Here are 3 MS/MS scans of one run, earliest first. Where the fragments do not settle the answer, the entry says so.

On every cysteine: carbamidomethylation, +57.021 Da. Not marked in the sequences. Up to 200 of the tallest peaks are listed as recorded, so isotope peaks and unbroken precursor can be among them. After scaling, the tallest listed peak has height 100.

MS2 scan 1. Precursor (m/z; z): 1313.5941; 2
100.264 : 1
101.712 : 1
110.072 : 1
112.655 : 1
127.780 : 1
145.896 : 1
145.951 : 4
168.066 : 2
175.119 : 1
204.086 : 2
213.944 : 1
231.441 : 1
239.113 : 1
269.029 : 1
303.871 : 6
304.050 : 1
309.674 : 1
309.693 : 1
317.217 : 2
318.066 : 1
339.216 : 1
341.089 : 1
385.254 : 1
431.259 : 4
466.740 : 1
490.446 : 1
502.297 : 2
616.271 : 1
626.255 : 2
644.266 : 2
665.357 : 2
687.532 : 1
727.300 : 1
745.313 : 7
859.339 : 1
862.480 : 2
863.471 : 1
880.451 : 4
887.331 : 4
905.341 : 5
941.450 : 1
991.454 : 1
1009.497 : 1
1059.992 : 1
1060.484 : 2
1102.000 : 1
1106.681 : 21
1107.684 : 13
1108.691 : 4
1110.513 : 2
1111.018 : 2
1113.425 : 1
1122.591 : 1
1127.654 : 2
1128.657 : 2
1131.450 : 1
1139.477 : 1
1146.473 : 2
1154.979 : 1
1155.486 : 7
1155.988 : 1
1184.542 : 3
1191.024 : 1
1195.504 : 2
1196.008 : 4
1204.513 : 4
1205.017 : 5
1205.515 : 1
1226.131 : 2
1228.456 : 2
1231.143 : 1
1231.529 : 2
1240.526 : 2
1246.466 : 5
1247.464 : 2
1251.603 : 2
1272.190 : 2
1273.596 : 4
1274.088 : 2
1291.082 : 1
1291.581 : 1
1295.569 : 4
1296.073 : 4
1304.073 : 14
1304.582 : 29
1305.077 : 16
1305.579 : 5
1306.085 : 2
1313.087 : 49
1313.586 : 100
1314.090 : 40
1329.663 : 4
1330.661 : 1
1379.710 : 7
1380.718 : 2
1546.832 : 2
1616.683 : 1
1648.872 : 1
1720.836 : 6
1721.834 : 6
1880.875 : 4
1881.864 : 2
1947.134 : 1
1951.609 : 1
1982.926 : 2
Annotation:
317.217: y3
431.259: y4
502.297: y5
665.357: y6
880.451: y8
1009.497: y9
1122.591: y10
1251.603: y11
1379.710: y12
1720.836: y15
1880.875: y16
991.454: y17²⁺
1059.992: y18²⁺
1110.513: y19²⁺
644.266: b5
745.313: b6
905.341: b7
1131.450: b9
1246.466: b10
1616.683: b13
1154.979: b19²⁺
1204.513: b20²⁺
1102.000: y19-NH3²⁺
626.255: b5-H2O
727.300: b6-H2O
887.331: b7-H2O
1113.425: b9-H2O
1228.456: b10-H2O
1146.473: b19-NH3²⁺
1195.504: b20-H2O²⁺
1196.008: b20-NH3²⁺
1231.529: b21-NH3²⁺
616.271: a5
1304.073: prec-H2O²⁺
1304.582: prec-NH3²⁺
1313.087: prec²⁺
239.113: internal TH
110.072: imm H
1060.484: y18²⁺+i
1111.018: y19²⁺+i
1155.486: b19²⁺+i
1155.988: b19²⁺+2i
1205.017: b20²⁺+i
1205.515: b20²⁺+2i
1247.464: b10+i
1305.077: prec-NH3²⁺+i
1305.579: prec-NH3²⁺+2i
1306.085: prec-NH3²⁺+3i
1313.586: prec²⁺+i
1314.090: prec²⁺+2i
1380.718: y12+i
1721.834: y15+i
1881.864: y16+i
ID: EEFTHTCPEDKEIENTYANVAK via the M+1 peak
Posterior probability: 0.99
Chemical formula: C112H169N29O42S | Theoretical neutral mass: 2624.1701 Da | From protein: Chloride intracellular channel protein 2 (CLIC2, O15247) | Observed mass: 2625.174 Da (M+1 peak)

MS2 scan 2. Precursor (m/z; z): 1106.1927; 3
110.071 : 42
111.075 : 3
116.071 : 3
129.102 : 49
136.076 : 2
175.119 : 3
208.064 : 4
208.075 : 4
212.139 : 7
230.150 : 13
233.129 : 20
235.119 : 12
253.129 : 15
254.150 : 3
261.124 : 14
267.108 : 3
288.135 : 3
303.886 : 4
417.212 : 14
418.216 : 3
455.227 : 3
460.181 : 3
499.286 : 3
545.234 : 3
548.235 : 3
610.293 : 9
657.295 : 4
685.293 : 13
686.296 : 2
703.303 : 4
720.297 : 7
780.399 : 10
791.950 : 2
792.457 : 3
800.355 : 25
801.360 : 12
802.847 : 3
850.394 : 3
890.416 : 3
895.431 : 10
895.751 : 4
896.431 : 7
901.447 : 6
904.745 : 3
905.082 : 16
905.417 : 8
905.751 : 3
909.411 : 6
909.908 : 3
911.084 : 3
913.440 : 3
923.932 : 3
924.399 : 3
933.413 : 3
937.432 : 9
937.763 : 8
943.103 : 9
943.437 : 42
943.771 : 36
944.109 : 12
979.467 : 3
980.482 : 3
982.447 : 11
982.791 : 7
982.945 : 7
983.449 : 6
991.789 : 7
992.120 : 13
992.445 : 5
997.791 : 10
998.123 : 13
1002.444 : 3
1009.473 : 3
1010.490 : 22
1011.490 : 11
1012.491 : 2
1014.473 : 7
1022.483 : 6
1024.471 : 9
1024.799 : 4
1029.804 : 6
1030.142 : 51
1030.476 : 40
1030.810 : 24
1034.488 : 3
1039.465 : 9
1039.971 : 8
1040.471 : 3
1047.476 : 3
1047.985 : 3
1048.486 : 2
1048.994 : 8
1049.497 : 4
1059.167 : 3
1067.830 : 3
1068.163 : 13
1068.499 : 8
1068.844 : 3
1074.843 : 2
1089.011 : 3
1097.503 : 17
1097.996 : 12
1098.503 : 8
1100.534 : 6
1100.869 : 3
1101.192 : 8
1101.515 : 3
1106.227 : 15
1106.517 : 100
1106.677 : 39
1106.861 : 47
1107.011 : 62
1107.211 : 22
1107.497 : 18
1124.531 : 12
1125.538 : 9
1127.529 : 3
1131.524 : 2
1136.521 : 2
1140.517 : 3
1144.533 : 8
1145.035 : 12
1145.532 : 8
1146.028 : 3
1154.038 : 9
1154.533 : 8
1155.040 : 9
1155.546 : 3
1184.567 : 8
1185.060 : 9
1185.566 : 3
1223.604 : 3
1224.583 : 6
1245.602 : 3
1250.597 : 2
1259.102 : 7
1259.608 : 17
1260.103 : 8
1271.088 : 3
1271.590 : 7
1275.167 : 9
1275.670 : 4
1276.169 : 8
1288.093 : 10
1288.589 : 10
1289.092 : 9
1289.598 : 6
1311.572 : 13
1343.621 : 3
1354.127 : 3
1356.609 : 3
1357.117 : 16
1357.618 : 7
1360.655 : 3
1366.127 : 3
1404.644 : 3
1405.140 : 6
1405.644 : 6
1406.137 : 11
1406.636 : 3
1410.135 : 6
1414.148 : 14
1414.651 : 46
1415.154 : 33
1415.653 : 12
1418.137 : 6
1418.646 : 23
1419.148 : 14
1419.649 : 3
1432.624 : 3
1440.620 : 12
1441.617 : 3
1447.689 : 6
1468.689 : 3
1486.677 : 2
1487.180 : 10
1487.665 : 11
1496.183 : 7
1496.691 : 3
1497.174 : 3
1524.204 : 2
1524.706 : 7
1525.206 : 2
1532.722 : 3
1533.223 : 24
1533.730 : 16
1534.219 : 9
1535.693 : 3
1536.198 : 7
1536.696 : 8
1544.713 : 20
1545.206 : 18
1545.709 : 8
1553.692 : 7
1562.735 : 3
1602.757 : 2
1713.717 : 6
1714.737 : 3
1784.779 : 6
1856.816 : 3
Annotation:
116.071: y1
253.129: y2
545.234: y4
703.303: y6
800.355: y7
913.440: y8
1010.490: y9
1124.531: y10
1223.604: y11
1360.655: y12
1447.689: y13
1184.567: y21²⁺
1414.148: y25²⁺
1029.804: y27³⁺
230.150: b2
1047.476: b18²⁺
1154.038: b20²⁺
1259.102: b22²⁺
1532.722: b27²⁺
235.119: y2-H2O
685.293: y6-H2O
895.431: y8-H2O
1343.621: y12-NH3
1544.713: y14-NH3
1356.609: y24-H2O²⁺
1357.117: y24-NH3²⁺
1405.140: y25-H2O²⁺
1486.677: y26-H2O²⁺
1487.180: y26-NH3²⁺
1535.693: y27-NH3²⁺
212.139: b2-H2O
1250.597: b22-NH3²⁺
1524.204: b27-NH3²⁺
460.181: internal PW[Trp->Kynurenin]GD
548.235: internal PTGYE
720.297: internal PYPW[Trp->Kynurenin]GD
110.071: imm H
136.076: imm Y
111.075: imm H+i
686.296: y6-H2O+i
801.360: y7+i
896.431: y8-H2O+i
1011.490: y9+i
1012.491: y9+2i
1047.985: b18²⁺+i
1048.486: b18²⁺+2i
1125.538: y10+i
1154.533: b20²⁺+i
1155.040: b20²⁺+2i
1155.546: b20²⁺+3i
1185.060: y21²⁺+i
1185.566: y21²⁺+2i
1259.608: b22²⁺+i
1260.103: b22²⁺+2i
1357.618: y24-NH3²⁺+i
1405.644: y25-H2O²⁺+i
1406.137: y25-H2O²⁺+2i
1406.636: y25-H2O²⁺+3i
1524.706: b27-NH3²⁺+i
1525.206: b27-NH3²⁺+2i
1536.198: y27-NH3²⁺+i
1536.696: y27-NH3²⁺+2i
1545.709: y14-NH3+i
ID: TKPYPW[Trp->Kynurenin]GDGNHTLFHNSHVNPLPTGYEHP
Posterior probability: 0.80
Observed mass: 3315.556 Da

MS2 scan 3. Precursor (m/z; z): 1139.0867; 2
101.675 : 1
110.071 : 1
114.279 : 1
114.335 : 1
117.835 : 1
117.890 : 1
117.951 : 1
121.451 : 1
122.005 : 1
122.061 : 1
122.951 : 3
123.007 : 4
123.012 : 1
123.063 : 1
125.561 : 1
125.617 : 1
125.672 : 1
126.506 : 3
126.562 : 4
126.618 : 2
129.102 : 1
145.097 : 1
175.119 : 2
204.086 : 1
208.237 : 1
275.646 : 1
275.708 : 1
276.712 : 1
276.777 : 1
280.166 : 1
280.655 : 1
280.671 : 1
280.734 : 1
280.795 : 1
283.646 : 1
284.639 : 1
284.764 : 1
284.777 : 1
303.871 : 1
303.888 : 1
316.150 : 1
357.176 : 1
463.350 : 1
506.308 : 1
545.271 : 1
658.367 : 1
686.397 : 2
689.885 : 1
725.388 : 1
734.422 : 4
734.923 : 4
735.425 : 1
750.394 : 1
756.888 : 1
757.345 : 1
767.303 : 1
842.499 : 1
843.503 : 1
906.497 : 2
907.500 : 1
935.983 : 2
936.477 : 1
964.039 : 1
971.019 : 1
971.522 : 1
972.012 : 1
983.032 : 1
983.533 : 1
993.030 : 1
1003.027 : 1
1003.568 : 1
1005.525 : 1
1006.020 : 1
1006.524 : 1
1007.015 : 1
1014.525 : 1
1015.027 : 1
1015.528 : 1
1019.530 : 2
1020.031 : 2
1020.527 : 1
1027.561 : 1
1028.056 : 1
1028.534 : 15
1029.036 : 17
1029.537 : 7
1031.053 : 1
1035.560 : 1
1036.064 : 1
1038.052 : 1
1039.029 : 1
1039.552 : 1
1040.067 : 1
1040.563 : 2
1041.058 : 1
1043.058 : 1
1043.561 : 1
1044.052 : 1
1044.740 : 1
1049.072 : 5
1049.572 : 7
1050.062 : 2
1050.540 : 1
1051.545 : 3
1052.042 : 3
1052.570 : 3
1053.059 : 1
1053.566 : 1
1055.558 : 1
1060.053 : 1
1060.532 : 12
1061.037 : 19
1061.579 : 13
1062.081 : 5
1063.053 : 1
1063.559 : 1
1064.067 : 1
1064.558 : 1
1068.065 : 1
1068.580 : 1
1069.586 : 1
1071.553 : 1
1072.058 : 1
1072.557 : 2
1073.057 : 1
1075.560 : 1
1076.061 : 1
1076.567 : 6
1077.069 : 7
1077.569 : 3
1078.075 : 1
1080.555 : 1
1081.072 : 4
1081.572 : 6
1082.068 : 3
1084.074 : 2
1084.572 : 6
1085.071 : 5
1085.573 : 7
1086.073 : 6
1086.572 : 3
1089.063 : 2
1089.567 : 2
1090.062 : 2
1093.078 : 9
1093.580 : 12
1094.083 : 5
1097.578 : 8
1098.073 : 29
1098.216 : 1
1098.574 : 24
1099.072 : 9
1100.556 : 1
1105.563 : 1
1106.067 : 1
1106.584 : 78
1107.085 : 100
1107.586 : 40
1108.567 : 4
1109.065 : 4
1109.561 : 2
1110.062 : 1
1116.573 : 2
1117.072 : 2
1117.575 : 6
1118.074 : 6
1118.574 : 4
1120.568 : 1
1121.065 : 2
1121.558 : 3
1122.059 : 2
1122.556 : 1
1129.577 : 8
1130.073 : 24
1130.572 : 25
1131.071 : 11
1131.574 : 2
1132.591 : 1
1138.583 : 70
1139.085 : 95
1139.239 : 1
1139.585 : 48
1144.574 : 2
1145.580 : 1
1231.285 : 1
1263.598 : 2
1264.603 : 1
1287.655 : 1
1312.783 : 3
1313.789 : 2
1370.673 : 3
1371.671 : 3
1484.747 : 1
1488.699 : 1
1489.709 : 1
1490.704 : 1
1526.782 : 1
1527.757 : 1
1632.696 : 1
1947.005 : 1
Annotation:
175.119: y1
506.308: y4
750.394: y6
906.497: y7
1132.591: y9
1081.072: y18²⁺
316.150: b3
1144.574: b10
1370.673: b12
1526.782: b13
686.397: y6-CH4SO
842.499: y7-CH4SO
1049.072: y18-CH4SO²⁺
1072.557: y18-NH3²⁺
1106.584: prec-CH4SO²⁺
1129.577: prec-H2O²⁺
1130.073: prec-NH3²⁺
1138.583: prec²⁺
843.503: y7-CH4SO+i
907.500: y7+i
1049.572: y18-CH4SO²⁺+i
1073.057: y18-NH3²⁺+i
1081.572: y18²⁺+i
1082.068: y18²⁺+2i
1107.085: prec-CH4SO²⁺+i
1107.586: prec-CH4SO²⁺+2i
1130.572: prec-NH3²⁺+i
1131.071: prec-NH3²⁺+2i
1131.574: prec-NH3²⁺+3i
1139.085: prec²⁺+i
1139.585: prec²⁺+2i
1145.580: b10+i
1371.671: b12+i
ID: DSIVQLCTARPERPM[Oxidation]AFLR via the M+1 peak
Posterior probability: 0.70
Observed mass: 2276.159 Da (M+1 peak)

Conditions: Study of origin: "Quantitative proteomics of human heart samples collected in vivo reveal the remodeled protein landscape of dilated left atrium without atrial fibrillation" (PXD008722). The origin of the sample is Homo sapiens. Experimental condition: material: right atrium biopsy; clinical group: mitral valve regurgitation; fraction: 5. The proteins had been digested by trypsin. Which instrument and fragmentation? Q Exactive and HCD.